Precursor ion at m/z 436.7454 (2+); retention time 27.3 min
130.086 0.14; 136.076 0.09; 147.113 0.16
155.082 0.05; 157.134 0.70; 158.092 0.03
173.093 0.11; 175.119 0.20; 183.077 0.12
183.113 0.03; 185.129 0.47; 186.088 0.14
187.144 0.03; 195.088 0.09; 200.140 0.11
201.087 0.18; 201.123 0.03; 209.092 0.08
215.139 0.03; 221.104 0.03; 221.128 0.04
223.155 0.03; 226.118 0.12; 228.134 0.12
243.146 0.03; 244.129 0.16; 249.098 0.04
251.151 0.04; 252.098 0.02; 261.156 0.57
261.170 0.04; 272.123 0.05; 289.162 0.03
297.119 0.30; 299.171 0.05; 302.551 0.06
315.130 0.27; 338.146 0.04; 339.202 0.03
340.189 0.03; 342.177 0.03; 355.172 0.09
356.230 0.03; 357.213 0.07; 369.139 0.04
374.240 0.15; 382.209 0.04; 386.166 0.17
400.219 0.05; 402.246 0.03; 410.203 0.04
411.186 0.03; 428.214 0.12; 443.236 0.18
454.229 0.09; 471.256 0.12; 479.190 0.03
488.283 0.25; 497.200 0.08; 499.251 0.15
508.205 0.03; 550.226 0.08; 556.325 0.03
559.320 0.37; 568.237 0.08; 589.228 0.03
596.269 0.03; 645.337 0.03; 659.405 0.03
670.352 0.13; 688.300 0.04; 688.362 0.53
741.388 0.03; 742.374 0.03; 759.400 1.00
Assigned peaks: 147.113 -> y(1) +K, 261.156 -> y(2) +N, 374.240 -> y(3) +L, 488.283 -> y(4) +N, 559.320 -> y(5) +A, 688.362 -> y(6) +E, 759.400 -> y(7) +A, 185.129 -> b(2) +IA, 499.251 -> b(5) +EAN, 130.086 -> y(1)-NH3, 243.146 -> y(2)-H2O, 244.129 -> y(2)-NH3, 356.230 -> y(3)-H2O, 357.213 -> y(3)-NH3, 471.256 -> y(4)-NH3, 670.352 -> y(6)-H2O, 741.388 -> y(7)-H2O, 742.374 -> y(7)-NH3, 157.134 -> a(2), 158.092 -> int. AN-CO, 173.093 -> int. AE-CO, 183.077 -> int. AE-H2O, 186.088 -> int. AN, 200.140 -> int. NL-CO, 201.087 -> int. AE, 228.134 -> int. NL, 272.123 -> int. AEA, 297.119 -> int. EAN-H2O, 299.171 -> int. ANL, 315.130 -> int. EAN, 342.177 -> int. NLN, 386.166 -> int. AEAN, 428.214 -> int. EANL
Top hit: IAEANLNK [confident, 99%]
Mods: none
Theoretical neutral mass: 871.4763 Da
Precursor error: -0.1 ppm
Bonds covered: 7 of 7
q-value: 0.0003
Residues whose order the peaks leave open: none

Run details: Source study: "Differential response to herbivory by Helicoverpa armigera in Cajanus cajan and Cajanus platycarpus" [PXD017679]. The sample was prepared from Cajanus cajan. Conditions of this sample: material: leaf. Digestion of the proteins employed trypsin. Mass spectrometer used: Q Exactive HF.